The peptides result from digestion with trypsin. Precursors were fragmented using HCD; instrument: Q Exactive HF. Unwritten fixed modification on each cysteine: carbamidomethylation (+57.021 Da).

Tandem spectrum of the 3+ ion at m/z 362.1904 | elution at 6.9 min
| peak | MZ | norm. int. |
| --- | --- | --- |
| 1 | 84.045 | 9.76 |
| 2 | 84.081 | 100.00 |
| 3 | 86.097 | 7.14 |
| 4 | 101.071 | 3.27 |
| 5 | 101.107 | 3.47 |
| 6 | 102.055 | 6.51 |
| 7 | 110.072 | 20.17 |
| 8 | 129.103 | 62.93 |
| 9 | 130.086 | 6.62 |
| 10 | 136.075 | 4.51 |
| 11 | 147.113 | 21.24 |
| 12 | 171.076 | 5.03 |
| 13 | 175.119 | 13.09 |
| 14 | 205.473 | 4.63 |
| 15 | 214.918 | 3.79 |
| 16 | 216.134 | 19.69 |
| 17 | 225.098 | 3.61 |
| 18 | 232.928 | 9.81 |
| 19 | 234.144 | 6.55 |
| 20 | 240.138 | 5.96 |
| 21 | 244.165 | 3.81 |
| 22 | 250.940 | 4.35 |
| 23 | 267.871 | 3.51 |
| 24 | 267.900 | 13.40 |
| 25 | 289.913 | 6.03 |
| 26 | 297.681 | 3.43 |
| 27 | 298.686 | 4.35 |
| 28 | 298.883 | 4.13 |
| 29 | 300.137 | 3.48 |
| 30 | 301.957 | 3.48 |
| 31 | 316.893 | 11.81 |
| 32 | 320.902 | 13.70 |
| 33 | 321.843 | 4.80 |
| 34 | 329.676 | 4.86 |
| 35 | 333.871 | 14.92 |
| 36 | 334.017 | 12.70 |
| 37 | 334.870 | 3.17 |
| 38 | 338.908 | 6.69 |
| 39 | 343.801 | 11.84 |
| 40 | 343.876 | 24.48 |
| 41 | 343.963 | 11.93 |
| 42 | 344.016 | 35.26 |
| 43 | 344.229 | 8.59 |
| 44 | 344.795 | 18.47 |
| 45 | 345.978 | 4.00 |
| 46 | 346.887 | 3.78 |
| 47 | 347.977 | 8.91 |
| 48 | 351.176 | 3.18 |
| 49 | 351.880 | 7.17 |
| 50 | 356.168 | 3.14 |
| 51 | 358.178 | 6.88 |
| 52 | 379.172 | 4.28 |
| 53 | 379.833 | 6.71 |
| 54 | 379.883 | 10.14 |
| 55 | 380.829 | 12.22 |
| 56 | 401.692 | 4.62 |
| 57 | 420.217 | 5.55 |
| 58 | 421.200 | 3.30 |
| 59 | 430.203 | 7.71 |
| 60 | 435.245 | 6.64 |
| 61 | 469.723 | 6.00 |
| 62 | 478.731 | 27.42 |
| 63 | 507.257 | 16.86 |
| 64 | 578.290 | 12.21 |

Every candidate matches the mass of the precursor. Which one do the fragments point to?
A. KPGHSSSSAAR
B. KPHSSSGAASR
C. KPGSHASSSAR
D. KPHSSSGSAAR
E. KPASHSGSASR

The answer is KPGSHASSSAR, option C.

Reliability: 99%
Peak identities: y1 +R (175.12) | y4 +SSA (420.22) | y5 +S (507.26) | y6 +A (578.29) | y7++ +H (358.18) | y8++ +S (401.69) | y9++ +G (430.20) | y10++ +P (478.73) | y9-H2O++ (421.20) | y10-H2O++ (469.72) | a1 (101.11) | immonium K-NH3 (84.08) | immonium H (110.07)